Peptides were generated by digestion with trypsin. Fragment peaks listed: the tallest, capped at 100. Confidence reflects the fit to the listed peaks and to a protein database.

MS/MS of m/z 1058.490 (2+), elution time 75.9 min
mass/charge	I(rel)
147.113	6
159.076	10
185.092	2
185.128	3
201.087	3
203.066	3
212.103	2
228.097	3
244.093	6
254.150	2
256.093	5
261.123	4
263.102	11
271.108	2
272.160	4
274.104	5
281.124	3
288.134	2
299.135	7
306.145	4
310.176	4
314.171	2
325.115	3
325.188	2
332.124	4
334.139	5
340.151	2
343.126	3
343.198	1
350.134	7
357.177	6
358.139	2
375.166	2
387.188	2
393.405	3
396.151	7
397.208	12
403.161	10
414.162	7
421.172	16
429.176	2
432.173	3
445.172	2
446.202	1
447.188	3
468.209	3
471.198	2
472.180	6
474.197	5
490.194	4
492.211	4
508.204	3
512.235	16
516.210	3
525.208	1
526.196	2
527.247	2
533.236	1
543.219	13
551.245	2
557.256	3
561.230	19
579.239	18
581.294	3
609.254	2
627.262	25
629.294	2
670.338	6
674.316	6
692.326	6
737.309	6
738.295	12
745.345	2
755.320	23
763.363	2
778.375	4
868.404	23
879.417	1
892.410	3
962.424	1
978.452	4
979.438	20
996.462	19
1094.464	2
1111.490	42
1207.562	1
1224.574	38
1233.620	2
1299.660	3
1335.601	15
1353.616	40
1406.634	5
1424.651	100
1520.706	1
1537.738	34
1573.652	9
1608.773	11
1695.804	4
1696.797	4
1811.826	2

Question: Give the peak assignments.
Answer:
mz,ion
147.113,y1
159.076,b2
185.128,internal AI
201.087,internal AE
203.066,internal DS
244.093,internal DQ
254.150,internal SAI-H2O
256.093,internal DSA-H2O
263.102,internal FD
272.160,internal SAI
274.104,internal DSA
288.134,b3-H2O
306.145,b3
310.176,y2
314.171,internal IAE
332.124,internal FDS-H2O
334.139,internal AFD
343.198,internal SAIA
350.134,internal FDS
357.177,internal LDQ
387.188,internal DSAI
397.208,y3
403.161,b4-H2O
421.172,b4
490.194,b5-H2O
508.204,b5
512.235,y4
551.245,a6
561.230,b6-H2O
579.239,b6
609.254,y5-H2O
627.262,y5
674.316,b7-H2O
692.326,b7
737.309,y6-H2O
738.295,y6-NH3
745.345,b8-H2O
755.320,y6
763.363,b8
868.404,y7
892.410,b9
978.452,y8-H2O
996.462,y8
1094.464,y9-NH3
1111.490,y9
1224.574,y10
1335.601,y11-H2O
1353.616,y11
1406.634,y12-H2O
1424.651,y12
1520.706,y13-NH3
1537.738,y13
1608.773,y14
1695.804,y15
1696.797,y15 isotope

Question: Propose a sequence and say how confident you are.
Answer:
1) SAFDSAIAELDQLQDDSYK	near certain